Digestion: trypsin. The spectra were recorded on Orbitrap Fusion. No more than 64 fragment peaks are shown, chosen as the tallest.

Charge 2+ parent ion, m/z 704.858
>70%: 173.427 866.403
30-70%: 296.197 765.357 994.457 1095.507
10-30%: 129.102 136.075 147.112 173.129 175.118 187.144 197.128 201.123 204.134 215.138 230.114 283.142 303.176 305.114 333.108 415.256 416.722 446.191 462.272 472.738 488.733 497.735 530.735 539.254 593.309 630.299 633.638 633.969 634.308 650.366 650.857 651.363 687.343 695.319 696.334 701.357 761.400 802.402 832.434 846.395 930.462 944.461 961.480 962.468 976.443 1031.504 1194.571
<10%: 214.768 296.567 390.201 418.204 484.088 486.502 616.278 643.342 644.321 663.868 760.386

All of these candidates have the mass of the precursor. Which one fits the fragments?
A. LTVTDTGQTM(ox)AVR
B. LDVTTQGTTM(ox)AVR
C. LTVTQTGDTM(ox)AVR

C - LTVTQTGDTM(ox)AVR. Matches among the b and y ions: 8 for A, 2 for B and 10 for C.

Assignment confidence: 99%
Explained peaks: 175.118 y1 | 187.144 a2 | 197.128 b2-18 | 215.138 b2 | 296.197 b3-18 | 415.256 b4 | 488.733 y9-18^2 | 497.735 y9^2 | 539.254 y10-18^2 | 593.309 y5 | 696.334 parent-17^2 | 701.357 y7-64 | 765.357 y7 | 802.402 y8-64 | 866.403 y8 | 930.462 y9-64 | 976.443 y9-18 | 994.457 y9 | 1031.504 y10-64 | 1095.507 y10 | 1194.571 y11